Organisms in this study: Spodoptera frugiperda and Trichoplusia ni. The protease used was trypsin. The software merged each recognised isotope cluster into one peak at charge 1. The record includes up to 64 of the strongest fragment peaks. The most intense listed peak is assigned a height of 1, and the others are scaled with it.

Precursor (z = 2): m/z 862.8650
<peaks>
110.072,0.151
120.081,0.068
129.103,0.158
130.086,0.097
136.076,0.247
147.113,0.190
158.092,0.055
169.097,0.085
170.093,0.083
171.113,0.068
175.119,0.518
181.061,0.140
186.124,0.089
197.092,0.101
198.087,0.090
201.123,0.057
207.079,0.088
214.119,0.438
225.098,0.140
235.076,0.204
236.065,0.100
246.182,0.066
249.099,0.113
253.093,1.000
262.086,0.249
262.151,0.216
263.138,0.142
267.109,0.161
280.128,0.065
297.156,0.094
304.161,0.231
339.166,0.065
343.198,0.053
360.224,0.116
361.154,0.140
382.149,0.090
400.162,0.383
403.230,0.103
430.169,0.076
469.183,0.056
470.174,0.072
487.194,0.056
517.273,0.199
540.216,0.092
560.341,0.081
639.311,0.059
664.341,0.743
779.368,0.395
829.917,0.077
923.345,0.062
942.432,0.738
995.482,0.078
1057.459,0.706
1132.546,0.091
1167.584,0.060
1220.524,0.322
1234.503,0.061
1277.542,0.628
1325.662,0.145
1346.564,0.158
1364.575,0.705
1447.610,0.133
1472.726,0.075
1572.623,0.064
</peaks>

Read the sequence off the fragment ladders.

Neutral mass 1723.715 Da (precursor m/z 862.8650, 2+).

Stepping through the y ions from the C-terminus, beginning from water plus a proton (19.018):
y1 175.119: +156.101 = R
y2 304.161: +129.042 = E
y3 403.230: +99.069 = V
y4 517.273: +114.043 = N
y5 664.341: +147.068 = F
y6 779.368: +115.027 = D
y7 942.432: +163.064 = Y
y8 1057.459: +115.027 = D
y9 1220.524: +163.065 = Y
y10 1277.542: +57.018 = G
y11 1364.575: +87.033 = S
Delta mass, final y ion to intact peptide (MH+): 360.15 = a stretch of undetermined residues

b ions in order from the N-terminus, measured from a proton (1.007):
b2 214.119: +213.112 = perhaps G + R, or N + V (order unknown)
b3 361.154: +147.035 = M(+15.99)

So far the sequence reads [gap 213.112]M[+15.9949]SGYDYDFNVER, with masses in place of the unread parts.

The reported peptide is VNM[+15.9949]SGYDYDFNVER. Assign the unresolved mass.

- VN: calculated 213.111, observed 213.112
The peptide's calculated mass is 1723.715 Da.

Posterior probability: 99%
Assigned peaks:
175.119: y1
304.161: y2
403.230: y3
517.273: y4
664.341: y5
779.368: y6
942.432: y7
1057.459: y8
1220.524: y9
1277.542: y10
1364.575: y11
214.119: b2
361.154: b3
158.092: y1-NH3
1346.564: y11-H2O
1447.610: y12-CH4SO
197.092: b2-NH3
297.156: b3-CH4SO
487.194: b5-H2O
186.124: a2
207.079: internal M[+15.9949]S-CO
235.076: internal M[+15.9949]S
262.086: internal NM[+15.9949]
120.081: immonium F
136.076: immonium Y